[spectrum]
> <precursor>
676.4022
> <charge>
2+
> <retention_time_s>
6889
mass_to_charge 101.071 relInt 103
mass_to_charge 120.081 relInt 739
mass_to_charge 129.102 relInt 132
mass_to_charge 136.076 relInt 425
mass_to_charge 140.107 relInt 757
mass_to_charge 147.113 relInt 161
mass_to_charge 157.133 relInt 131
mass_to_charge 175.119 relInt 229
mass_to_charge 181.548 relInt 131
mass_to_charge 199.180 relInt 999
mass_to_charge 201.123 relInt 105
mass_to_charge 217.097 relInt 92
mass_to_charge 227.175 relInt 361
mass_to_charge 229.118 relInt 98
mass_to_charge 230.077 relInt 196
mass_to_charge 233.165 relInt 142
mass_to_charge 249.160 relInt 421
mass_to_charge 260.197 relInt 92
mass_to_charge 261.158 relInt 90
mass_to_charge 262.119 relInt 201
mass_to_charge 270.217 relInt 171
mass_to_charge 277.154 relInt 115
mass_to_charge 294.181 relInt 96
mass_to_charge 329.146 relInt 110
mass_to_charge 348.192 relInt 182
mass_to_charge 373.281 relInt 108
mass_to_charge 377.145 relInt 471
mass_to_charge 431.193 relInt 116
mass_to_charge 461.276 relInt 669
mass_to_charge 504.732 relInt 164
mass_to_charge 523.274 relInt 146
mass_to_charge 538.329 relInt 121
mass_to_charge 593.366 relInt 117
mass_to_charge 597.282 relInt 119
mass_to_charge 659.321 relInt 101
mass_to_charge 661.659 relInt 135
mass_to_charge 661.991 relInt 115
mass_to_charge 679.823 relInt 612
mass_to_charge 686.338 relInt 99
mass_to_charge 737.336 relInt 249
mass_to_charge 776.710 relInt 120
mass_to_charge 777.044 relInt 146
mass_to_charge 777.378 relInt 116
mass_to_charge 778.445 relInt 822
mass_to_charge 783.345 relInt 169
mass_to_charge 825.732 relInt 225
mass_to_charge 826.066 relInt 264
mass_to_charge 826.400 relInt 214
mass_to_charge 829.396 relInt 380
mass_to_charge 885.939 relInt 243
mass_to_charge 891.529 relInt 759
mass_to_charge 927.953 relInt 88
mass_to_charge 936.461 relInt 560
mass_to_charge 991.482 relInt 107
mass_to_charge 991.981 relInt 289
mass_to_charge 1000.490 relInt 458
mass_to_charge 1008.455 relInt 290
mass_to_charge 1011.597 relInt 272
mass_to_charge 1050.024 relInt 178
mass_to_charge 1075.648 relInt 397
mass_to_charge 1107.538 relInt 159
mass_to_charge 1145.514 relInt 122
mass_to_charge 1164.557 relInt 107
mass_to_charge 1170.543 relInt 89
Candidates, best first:
#1 IYK(+56.03)IGQGYLIK, probability 90%
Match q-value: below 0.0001
Protein: Large ribosomal subunit protein uL3 (RPL3, P39023)
Measured neutral mass: 1350.790 Da
Identified fragments: 101.071 immonium Q; 129.102 y1-H2O; 136.076 immonium Y; 147.113 y1; 249.160 a2; 260.197 y2; 277.154 b2; 373.281 y3; 461.276 b3; 538.329 y9++; 593.366 y5; 778.445 y7; 891.529 y8; 1075.648 y9

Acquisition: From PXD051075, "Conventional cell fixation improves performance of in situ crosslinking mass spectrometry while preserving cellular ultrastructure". Species listed for the study: Escherichia coli and Homo sapiens. The study tests whether pre-fixing cells with 4% formaldehyde, optionally followed by Triton X-100 permeabilization, preserves cell structure and improves in situ protein labeling and crosslinking for crosslinking mass spectrometry. These runs are monovalent NHS-ester labeling experiments in A549 lung carcinoma cells, comparing live cells with formaldehyde-fixed and fixed plus permeabilized cells, to measure the percent of the proteome labeled. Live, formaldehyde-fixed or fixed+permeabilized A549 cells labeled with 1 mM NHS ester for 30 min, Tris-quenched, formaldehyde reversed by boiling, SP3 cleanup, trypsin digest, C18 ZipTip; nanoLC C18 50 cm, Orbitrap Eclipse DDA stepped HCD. Conditions of this sample: strain: A549; material: cells; treatment: 4% formaldehyde fixation; dose: 1 mM labeling reagent; time: 30 min labeling; medium: Ham's F-12K with 10% FBS. Cleavage enzyme: trypsin. The peptide ions were fragmented by HCD; the mass spectrometer was Orbitrap Eclipse.